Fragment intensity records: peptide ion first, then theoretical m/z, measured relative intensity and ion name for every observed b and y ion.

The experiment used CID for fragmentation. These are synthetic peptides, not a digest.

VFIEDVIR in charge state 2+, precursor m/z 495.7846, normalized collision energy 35
peak 175.119 I=1 y1
peak 247.144 I=32 b2
peak 288.203 I=3 y2
peak 360.228 I=8 b3
peak 372.716 I=7 y6++
peak 387.271 I=3 y3
peak 446.250 I=5 y7++
peak 489.271 I=2 b4
peak 502.298 I=7 y4
peak 604.298 I=1 b5
peak 631.341 I=30 y5
peak 703.366 I=2 b6
peak 744.425 I=100 y6
peak 816.450 I=3 b7
peak 891.493 I=5 y7

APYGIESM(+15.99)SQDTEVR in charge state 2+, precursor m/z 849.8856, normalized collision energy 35
peak 274.187 I=15 y2
peak 332.160 I=6 b3
peak 389.182 I=13 b4
peak 403.230 I=15 y3
peak 502.266 I=25 b5
peak 504.278 I=40 y4
peak 619.305 I=26 y5
peak 631.309 I=28 b6
peak 684.309 I=2 y12++
peak 718.341 I=8 b7
peak 747.363 I=17 y6
peak 765.841 I=34 y13++
peak 814.367 I=51 y14++
peak 834.395 I=34 y7
peak 865.376 I=6 b8
peak 952.408 I=4 b9
peak 981.431 I=26 y8
peak 1068.463 I=100 y9
peak 1080.467 I=8 b10
peak 1195.494 I=30 b11
peak 1197.505 I=100 y10
peak 1296.541 I=4 b12
peak 1310.589 I=13 y11
peak 1367.611 I=43 y12
peak 1425.584 I=9 b13
peak 1524.652 I=9 b14
peak 1530.674 I=15 y13

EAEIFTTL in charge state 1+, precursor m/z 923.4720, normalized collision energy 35
peak 330.130 I=5 b3
peak 443.214 I=13 b4
peak 481.266 I=23 y4
peak 590.282 I=49 b5
peak 594.350 I=13 y5
peak 691.330 I=72 b6
peak 723.392 I=7 y6
peak 792.377 I=100 b7

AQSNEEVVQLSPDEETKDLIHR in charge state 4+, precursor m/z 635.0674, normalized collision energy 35
peak 200.103 I=2 b2
peak 312.178 I=1 y2
peak 327.190 I=2 y5++
peak 401.178 I=2 b4
peak 425.262 I=2 y3
peak 451.565 I=5 y11+++
peak 480.576 I=5 y12+++
peak 506.283 I=1 y8++
peak 518.270 I=6 y13+++
peak 530.221 I=6 b5
peak 538.346 I=1 y4
peak 560.957 I=21 y14+++
peak 570.804 I=4 y9++
peak 593.979 I=25 y15+++
peak 627.002 I=14 y16+++
peak 628.318 I=4 y10++
peak 653.373 I=1 y5
peak 659.263 I=10 b6
peak 670.016 I=1 y17+++
peak 676.844 I=57 y11++
peak 713.031 I=1 y18+++
peak 720.360 I=100 y12++
peak 751.045 I=4 y19+++
peak 758.332 I=38 b7
peak 776.902 I=82 y13++
peak 780.056 I=60 y20+++
peak 781.468 I=12 y6
peak 822.742 I=3 y21+++
peak 840.931 I=69 y14++
peak 857.400 I=10 b8
peak 882.516 I=2 y7
peak 890.465 I=15 y15++
peak 940.000 I=1 y16++
peak 985.458 I=17 b9
peak 1000.458 I=1 b18++